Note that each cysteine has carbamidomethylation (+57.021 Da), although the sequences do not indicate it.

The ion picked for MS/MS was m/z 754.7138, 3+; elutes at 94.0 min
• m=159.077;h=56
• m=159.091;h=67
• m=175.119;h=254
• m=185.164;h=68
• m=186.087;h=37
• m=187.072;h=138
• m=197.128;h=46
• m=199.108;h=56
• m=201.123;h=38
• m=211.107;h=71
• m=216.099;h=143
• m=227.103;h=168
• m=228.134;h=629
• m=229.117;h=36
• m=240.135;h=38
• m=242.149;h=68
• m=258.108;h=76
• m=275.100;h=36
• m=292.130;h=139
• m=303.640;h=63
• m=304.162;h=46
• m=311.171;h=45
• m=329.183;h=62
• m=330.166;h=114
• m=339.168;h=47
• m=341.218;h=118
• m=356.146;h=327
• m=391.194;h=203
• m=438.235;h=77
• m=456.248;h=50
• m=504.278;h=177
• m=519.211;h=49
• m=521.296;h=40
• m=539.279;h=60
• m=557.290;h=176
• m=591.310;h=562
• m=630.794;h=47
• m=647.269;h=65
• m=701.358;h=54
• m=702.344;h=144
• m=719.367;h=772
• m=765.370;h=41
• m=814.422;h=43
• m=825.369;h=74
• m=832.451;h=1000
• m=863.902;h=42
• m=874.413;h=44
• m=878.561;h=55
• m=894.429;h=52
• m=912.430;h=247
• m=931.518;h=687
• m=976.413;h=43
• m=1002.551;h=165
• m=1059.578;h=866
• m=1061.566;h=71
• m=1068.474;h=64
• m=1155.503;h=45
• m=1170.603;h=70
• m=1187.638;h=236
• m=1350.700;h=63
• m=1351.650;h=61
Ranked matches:
* VQIDTPEEYQGAVIQSLSER, 0.99
Monoisotopic mass: 2261.1176 Da
Mass error: +0.9 ppm
Bond coverage: 16 of 19
Source protein: Large ribosomal subunit assembly factor BipA (typA, A0AAX1JZJ9)
Taxon: Streptococcus mutans
Precursor neutral mass: 2261.120 Da
Matched peaks: 175.12 [y1]; 186.09 [int. QG]; 199.11 [int. TP]; 201.12 [int. SL]; 211.11 [b2-NH3]; 216.10 [int. QS]; 227.10 [int. PE]; 228.13 [b2]; 229.12 [int. ID]; 242.15 [int. QI]; 292.13 [int. YQ]; 304.16 [y2]; 311.17 [int. IQS-H2O]; 329.18 [int. IQS]; 330.17 [int. IDT]; 341.22 [b3]; 356.15 [int. PEE]; 391.19 [y3]; 438.24 [b4-H2O]; 456.25 [b4]; 504.28 [y4]; 519.21 [int. PEEY]; 539.28 [b5-H2O]; 557.29 [b5]; 591.31 [y5]; 647.27 [int. PEEYQ]; 701.36 [y6-H2O]; 702.34 [y6-NH3]; 719.37 [y6]; 765.37 [b7-H2O]; 832.45 [y7]; 912.43 [b8]; 931.52 [y8]; 1002.55 [y9]; 1059.58 [y10]; 1170.60 [y11-NH3]; 1187.64 [y11]; 1350.70 [y12]

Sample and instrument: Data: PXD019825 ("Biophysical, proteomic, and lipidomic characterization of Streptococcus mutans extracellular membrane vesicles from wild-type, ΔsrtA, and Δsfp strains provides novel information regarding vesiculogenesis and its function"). Species: Streptococcus mutans serotype C. Sample details: material: cytoplasmic membrane; medium: Terleckyj defined medium; genotype: sfp deletion. The protease here was trypsin. The experiment used Q Exactive HF as its mass spectrometer.